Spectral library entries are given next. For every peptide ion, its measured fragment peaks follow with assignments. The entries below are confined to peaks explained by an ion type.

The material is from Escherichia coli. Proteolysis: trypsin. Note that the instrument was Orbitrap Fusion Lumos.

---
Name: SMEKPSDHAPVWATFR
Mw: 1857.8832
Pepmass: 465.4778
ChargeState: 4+
mass: [159.092, 175.119, 191.085, 212.121, 219.080, 247.640, 322.188, 332.166, 340.679, 348.122, 423.235, 455.880, 456.698, 460.976, 461.226, 476.262, 492.216, 494.272, 508.215, 540.742, 581.271, 590.276, 662.341, 680.351, 683.316, 718.835, 775.329, 983.424]
RelativeIntensity: [70, 15, 18, 7, 12, 7, 27, 15, 9, 5, 93, 16, 24, 66, 62, 17, 42, 93, 5, 25, 6, 100, 13, 20, 34, 11, 5, 18]
ann: ["imm(W)", "y1", "a2", "y3^2+", "b2", "y4^2+", "y2", "y5-NH3^2+", "y5^2+", "b3", "y3", "b12^3+", "b8^2+", "parent-H2O^4+", "parent-NH3^4+", "y4-H2O", "b9^2+", "y4", "internal-PSDHA", "b10^2+", "b11-H2O^2+", "b11^2+", "y5-H2O", "y5", "b12^2+", "b13^2+", "b7", "b9"]
Chance of being right: 99%

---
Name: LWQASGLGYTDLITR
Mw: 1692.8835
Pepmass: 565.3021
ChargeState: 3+
mass: [159.092, 171.113, 175.119, 193.097, 200.103, 217.082, 221.092, 272.176, 276.167, 300.171, 315.145, 330.166, 359.708, 386.182, 389.251, 428.229, 432.235, 441.240, 460.746, 469.751, 499.266, 502.335, 526.294, 554.804, 559.298, 586.298, 617.362, 624.833, 625.308, 626.292, 643.319, 688.862, 697.867, 718.409, 756.404, 795.415, 813.425, 881.472, 920.483, 938.493, 976.487, 1192.560]
RelativeIntensity: [7, 4, 9, 12, 4, 7, 5, 11, 24, 27, 5, 4, 23, 4, 47, 12, 5, 15, 22, 8, 10, 39, 4, 4, 40, 6, 80, 8, 9, 4, 20, 23, 10, 100, 11, 13, 39, 21, 20, 45, 13, 10]
ann: ["imm(W)", "internal-GL", "y1", "internal-GY-CO", "internal-QA", "internal-TD", "internal-GY", "a2", "y2", "b2", "internal-WQ", "internal-TDL", "y6^2+", "internal-WQA", "y3", "b3", "y7-H2O^2+", "y7^2+", "y8-H2O^2+", "y8^2+", "b4", "y4", "y9^2+", "y10^2+", "parent-H2O^3+", "b5", "y5", "y12-H2O^2+", "b6-H2O", "b6-NH3", "b6", "y13-H2O^2+", "y13^2+", "y6", "b7", "b8-H2O", "b8", "y7", "y8-H2O", "y8", "b9", "b11"]
Chance of being right: 99%

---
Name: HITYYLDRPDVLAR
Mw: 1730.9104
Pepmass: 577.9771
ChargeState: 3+
mass: [175.119, 223.155, 251.150, 413.748, 458.309, 571.974, 609.335, 637.812, 670.387, 690.867, 732.386, 741.391, 797.933]
RelativeIntensity: [8, 28, 25, 11, 6, 8, 3, 3, 3, 9, 2, 100, 34]
ann: ["y1", "a2", "b2", "y7^2+", "y4", "parent-H2O^3+", "y10^2+", "b10^2+", "y6", "y11^2+", "y12-H2O^2+", "y12^2+", "y13^2+"]
Chance of being right: 99%

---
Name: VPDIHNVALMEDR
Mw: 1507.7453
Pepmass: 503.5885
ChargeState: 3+
mass: [157.134, 169.133, 175.119, 185.128, 197.128, 213.087, 251.150, 275.618, 326.171, 332.161, 338.674, 388.209, 419.188, 423.727, 463.230, 470.566, 480.269, 542.764, 550.229, 562.298, 577.273, 599.306, 648.306, 648.346, 656.819, 663.313, 676.341, 696.339, 696.833, 705.346, 734.350, 775.409, 833.417, 846.446, 947.460, 959.530, 1084.519]
RelativeIntensity: [3, 6, 12, 3, 3, 6, 2, 4, 3, 4, 33, 25, 14, 19, 7, 56, 5, 12, 38, 3, 9, 13, 2, 2, 26, 47, 14, 4, 5, 100, 52, 4, 9, 9, 16, 3, 6]
ann: ["internal-AL-CO", "a2", "y1", "internal-AL", "b2", "internal-PD", "internal-IH", "y4^2+", "internal-PDI", "y5^2+", "b6^2+", "b7^2+", "y3", "b8^2+", "internal-PDIH", "y12^3+", "b9^2+", "y9^2+", "y4", "b5", "internal-PDIHN", "y10^2+", "y11-NH3^2+", "a6", "y11^2+", "y5", "b6", "y12-H2O^2+", "y12-NH3^2+", "y12^2+", "y6", "b7", "y7", "b8", "y8", "b9", "y9"]
Chance of being right: 99%